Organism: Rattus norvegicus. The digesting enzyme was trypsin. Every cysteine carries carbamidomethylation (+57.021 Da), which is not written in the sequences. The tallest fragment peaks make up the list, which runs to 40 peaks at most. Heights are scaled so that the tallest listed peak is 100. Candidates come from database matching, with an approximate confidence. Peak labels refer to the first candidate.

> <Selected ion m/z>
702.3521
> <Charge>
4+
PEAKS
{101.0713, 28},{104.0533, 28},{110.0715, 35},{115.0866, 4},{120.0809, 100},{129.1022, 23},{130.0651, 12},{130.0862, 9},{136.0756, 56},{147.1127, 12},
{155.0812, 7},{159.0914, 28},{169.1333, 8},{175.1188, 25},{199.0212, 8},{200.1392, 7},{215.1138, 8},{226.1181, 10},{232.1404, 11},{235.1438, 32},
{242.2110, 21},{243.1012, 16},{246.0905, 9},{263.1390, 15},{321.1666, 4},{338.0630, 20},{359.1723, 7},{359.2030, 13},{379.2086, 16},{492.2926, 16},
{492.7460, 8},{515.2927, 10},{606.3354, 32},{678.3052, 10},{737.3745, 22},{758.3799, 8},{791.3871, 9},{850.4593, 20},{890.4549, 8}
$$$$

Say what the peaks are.
y1 +R 175.1188, y2 +G 232.1404, y3 +F 379.2086, y4 +L 492.2926, y5 +N 606.3354, y6 +M 737.3745, y7 +L 850.4593, b2 +YV 263.1390, b5 +MFH 678.3052, b6 +L 791.3871, b7 +V 890.4549, y2-NH3 215.1138, a2 235.1438, int. MN 246.0905, int. LMN 359.1723, imm. Q 101.0713, imm. M 104.0533, imm. H 110.0715, imm. F 120.0809, imm. Y 136.0756

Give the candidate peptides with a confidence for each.
YVMFHLVNFKDGETFQLMNLFGR - 99%

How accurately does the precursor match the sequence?
We calculate m/z 702.3516, so the error is +0.8 ppm.

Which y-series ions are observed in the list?
y1, y2, y3, y4, y5, y6 and y7.

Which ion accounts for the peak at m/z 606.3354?
The ion y5 accounts for m/z 606.3354: the last 5 residues (NLFGR), charge 1+.